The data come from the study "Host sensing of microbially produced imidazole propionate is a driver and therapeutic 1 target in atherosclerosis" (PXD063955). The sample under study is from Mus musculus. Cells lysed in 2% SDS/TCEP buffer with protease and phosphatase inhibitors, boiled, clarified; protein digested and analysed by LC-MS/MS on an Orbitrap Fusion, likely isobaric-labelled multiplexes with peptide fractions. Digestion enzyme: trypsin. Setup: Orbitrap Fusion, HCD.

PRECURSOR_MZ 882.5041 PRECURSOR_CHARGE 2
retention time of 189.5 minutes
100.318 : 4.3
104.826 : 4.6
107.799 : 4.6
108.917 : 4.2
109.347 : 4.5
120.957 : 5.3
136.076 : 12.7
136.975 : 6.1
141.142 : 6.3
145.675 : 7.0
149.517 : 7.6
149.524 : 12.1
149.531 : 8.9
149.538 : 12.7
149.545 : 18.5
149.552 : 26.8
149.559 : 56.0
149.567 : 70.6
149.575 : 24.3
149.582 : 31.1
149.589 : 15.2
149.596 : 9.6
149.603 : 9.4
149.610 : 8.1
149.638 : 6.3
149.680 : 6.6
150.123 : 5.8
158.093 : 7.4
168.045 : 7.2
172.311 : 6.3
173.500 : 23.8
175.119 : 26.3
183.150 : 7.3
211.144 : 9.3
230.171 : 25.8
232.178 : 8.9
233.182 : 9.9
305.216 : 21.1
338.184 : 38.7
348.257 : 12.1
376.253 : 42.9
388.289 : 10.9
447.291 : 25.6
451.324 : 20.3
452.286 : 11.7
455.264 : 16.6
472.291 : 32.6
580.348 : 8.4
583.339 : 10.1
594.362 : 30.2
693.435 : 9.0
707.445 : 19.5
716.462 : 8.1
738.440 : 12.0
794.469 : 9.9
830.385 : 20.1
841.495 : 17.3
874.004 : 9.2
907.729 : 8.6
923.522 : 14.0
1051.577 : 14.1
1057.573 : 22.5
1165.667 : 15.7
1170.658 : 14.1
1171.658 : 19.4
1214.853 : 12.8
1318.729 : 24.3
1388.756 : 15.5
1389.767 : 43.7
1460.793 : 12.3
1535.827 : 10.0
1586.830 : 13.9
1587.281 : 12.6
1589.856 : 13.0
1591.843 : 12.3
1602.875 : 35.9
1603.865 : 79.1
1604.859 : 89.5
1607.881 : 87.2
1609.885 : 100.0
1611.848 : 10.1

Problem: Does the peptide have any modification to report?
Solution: Yes: a TMTpro tag on the N-terminus.

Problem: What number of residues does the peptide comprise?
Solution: 13 residues long.

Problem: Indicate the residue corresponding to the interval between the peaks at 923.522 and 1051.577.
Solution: Peak-to-peak difference 128.055; matches glutamine (Q), residue mass 128.059.

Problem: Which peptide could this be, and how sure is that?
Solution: [+304.2071]-AAFLSEQLQPLSR, probability 0.99

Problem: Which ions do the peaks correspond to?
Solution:
y1-NH3	158.093
y1	175.119
whole tag	305.216
a1	348.257
b1	376.253
b2	447.291
int LQPL	452.286
y4-NH3	455.264
y4	472.291
b3	594.362
b4	707.445
b5	794.469
y7	841.495
precursor-NH3^2	874.004
b6	923.522
b7	1051.577
y9	1057.573
y10	1170.658
y10 iso1	1171.658
y12	1388.756
b10	1389.767